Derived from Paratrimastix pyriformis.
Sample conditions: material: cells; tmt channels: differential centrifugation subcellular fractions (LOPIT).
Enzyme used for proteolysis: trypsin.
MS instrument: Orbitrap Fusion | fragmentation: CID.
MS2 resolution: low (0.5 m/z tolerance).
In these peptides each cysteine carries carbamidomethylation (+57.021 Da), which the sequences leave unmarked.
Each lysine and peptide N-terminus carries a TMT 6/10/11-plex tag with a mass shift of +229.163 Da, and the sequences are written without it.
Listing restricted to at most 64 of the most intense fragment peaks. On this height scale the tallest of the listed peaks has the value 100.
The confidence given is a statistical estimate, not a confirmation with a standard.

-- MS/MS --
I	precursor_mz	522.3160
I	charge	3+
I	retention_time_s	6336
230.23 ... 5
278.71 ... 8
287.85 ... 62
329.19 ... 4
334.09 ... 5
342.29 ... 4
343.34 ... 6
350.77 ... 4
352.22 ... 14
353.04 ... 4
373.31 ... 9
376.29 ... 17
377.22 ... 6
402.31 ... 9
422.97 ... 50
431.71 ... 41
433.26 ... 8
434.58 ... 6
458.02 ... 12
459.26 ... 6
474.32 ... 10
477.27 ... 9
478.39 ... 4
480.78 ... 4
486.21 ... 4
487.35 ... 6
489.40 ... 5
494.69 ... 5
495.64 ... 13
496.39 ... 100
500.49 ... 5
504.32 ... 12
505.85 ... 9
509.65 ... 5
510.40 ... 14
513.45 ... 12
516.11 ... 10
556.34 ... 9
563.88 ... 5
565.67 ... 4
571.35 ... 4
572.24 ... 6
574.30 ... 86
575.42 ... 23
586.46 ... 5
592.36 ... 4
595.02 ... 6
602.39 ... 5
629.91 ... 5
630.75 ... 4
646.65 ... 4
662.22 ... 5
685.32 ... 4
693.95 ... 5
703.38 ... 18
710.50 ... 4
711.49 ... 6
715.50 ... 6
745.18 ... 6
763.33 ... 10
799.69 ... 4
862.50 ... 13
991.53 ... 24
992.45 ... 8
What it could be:
  FALTTVEPTK | 99%
Chemical formula: C67[13C]8H123N13[15N]2O20
Monoisotopic mass: 1563.9278 Da
Cleavages seen: 6 of 9
Order taken from the database: A2-T5
Ions assigned:
376.29	y1+
477.27	y2+
574.30	y3+
287.85	y3++
703.38	y4+
352.22	y4++
595.02	y9++
763.33	b5+
862.50	b6+
431.71	b6++
991.53	b7+
496.39	b7++
556.34	y3-H2O+
373.31	b5-H2O++
422.97	b6-H2O++
478.39	y2+ M+1
575.42	y3+ M+1
992.45	b7+ M+1